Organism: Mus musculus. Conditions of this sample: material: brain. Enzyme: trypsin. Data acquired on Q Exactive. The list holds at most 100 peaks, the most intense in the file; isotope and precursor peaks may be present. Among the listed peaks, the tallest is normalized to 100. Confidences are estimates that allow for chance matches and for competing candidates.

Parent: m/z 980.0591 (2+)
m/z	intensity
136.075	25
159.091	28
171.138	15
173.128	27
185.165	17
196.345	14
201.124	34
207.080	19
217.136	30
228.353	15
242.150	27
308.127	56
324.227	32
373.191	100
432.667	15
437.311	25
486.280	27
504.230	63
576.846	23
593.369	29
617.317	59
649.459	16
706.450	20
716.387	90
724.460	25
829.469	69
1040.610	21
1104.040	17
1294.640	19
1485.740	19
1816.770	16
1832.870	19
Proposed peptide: MLQMLVLPLIISSLVTGM
How sure: 0.90
Modified residues: none
Calculated monoisotopic mass: 1958.1018 Da
Mass error: +0.9 ppm
Share of listed intensity explained: 62%
Protein's organism: Mus musculus
Cleavage: one end was not made by the enzyme
Labelled peaks: 173.13 -> int IS-CO | 201.12 -> int IS | 207.08 -> y(2) | 217.14 -> a(2) | 242.15 -> int LQ | 308.13 -> y(3) | 324.23 -> int LPL | 373.19 -> b(3) | 437.31 -> int LPLI | 504.23 -> b(4) | 617.32 -> b(5) | 716.39 -> b(6) | 829.47 -> b(7)